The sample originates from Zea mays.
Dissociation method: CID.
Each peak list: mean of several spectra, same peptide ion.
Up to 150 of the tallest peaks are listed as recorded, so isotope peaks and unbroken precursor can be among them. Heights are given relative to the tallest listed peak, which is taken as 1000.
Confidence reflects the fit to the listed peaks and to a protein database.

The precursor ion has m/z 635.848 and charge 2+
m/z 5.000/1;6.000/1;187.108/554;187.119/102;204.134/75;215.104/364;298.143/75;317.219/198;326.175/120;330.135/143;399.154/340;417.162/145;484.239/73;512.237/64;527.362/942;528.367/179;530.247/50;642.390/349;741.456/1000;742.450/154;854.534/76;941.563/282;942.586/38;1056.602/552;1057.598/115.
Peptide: DVDSIVDPIIGK
Confidence: 0.99
Formula: C56H95N13O20
Monoisotopic mass: 1269.6816 Da
Matched intensity: 95%
Backbone bonds with an ion: 8 of 11
Order taken from the database: D1-V2, P8-I9, G11-K12
Labelled peaks: 187.108 a2 | 204.134 y2 | 215.104 b2 | 317.219 y3 | 326.175 int(DPI) | 330.135 b3 | 399.154 b4-18 | 417.162 b4 | 512.237 b5-18 | 527.362 y5 | 528.367 y5 M+1 | 530.247 b5 | 642.390 y6 | 741.456 y7 | 742.450 y7 M+1 | 854.534 y8 | 941.563 y9 | 1056.602 y10 | 1057.598 y10 M+1